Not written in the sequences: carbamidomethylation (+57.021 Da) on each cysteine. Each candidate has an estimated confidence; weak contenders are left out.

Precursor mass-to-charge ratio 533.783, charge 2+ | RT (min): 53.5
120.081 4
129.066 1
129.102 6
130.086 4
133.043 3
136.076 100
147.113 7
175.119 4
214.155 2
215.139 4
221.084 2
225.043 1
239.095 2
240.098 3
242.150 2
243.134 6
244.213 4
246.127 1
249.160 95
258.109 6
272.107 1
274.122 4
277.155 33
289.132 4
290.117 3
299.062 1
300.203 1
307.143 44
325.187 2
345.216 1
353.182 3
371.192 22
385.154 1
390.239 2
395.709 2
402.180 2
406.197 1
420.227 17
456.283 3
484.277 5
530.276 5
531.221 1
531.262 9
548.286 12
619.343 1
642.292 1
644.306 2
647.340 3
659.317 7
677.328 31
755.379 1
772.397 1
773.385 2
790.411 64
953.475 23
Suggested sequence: LYLEQICK, 99%
Modifications: only the fixed ones | Elemental formula: C48H79N11O14S | Calculated monoisotopic mass: 1065.5529 Da | Explained intensity: 94% | Bond coverage: 7 of 7 | Source protein: pyruvate dehydrogenase (NADP(+)) (EHI_051060, C4LTX6) | Protein positions: 879-886 | Protein's organism: Entamoeba histolytica | Neutral mass: 1065.551 Da | Order not shown by the fragments: none
Peak assignments: 136.076 is imm Y; 249.160 is a2; 790.411 is y6; 307.143 is y2; 277.155 is b2; 677.328 is y5; 953.475 is y7; 371.192 is LEQ internal; 420.227 is y3; 548.286 is y4; 531.262 is y4-NH3; 659.317 is y5-H2O; 147.113 is y1; 243.134 is LE internal; 258.109 is EQ internal; 129.102 is y1-H2O; 530.276 is y4-H2O; 484.277 is LEQI internal; 289.132 is y2-H2O; 274.122 is IC internal; 215.139 is LE-CO internal; 130.086 is y1-NH3; 353.182 is LEQ-H2O internal; 133.043 is imm C(cam); 290.117 is y2-NH3; 647.340 is b5; 240.098 is EQ-H2O internal; 773.385 is y6-NH3; 242.150 is QI internal; 390.239 is b3; 214.155 is QI-CO internal; 395.709 is y6^2+; 402.180 is QIC internal; 772.397 is y6-H2O; 406.197 is YLE internal; 619.343 is a5; 531.221 is EQIC internal; 246.127 is IC-CO internal

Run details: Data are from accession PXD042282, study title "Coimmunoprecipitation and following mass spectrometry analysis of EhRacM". The sample was prepared from Entamoeba histolytica HM-1:IMSS. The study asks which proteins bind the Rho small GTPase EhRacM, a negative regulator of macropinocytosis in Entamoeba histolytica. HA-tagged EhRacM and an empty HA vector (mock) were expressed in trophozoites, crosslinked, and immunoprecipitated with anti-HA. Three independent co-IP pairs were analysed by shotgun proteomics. Protease used: trypsin. Spectra were acquired on Orbitrap Fusion Lumos.